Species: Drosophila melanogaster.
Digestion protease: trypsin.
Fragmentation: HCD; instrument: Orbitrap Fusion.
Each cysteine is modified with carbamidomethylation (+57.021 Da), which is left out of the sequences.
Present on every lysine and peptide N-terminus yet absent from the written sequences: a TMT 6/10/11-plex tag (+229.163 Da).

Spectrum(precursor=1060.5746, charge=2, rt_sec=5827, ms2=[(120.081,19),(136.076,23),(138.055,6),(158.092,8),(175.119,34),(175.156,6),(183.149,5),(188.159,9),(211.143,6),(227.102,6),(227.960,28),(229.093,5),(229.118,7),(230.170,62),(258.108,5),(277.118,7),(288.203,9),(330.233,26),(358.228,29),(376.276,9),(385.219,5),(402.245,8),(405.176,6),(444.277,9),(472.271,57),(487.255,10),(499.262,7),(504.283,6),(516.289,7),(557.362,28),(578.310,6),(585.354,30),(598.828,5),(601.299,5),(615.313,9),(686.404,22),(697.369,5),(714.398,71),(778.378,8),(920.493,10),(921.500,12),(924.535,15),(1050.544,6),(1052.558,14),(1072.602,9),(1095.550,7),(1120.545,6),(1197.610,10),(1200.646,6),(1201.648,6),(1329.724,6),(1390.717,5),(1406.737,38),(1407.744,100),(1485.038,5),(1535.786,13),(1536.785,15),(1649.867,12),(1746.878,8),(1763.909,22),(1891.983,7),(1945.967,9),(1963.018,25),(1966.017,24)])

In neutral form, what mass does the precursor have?
(m/z − 1.00728) × 2 = 2119.135 Da.

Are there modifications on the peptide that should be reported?
No, there is none to report.

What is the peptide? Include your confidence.
QNLEPLFEQYINNLR
Confidence: secure, 99%

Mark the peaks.
120.08	F immonium
136.08	Y immonium
158.09	y1-NH3
175.12	y1
183.15	int(PL-CO)
211.14	int(PL)
227.10	int(EP)
229.09	int(NN)
230.17	intact tag
258.11	int(EQ)
277.12	int(FE)
288.20	y2
330.23	a1
358.23	b1
385.22	y3-NH3
402.25	y3
405.18	int(FEQ)
444.28	a2
472.27	b2
487.26	int(EPLF)
499.26	y4-NH3
516.29	y4
557.36	a3
585.35	b3
615.31	int(PLFEQ)
686.40	a4
697.37	b4-NH3
714.40	b4
778.38	int(PLFEQY)
920.49	y7
924.54	b6
1200.65	b8
1201.65	b8 isotope
1406.74	y11
1535.79	y12
1536.79	y12 isotope

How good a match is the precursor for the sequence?
Calculated m/z 1060.5705 implies an error of +3.8 ppm.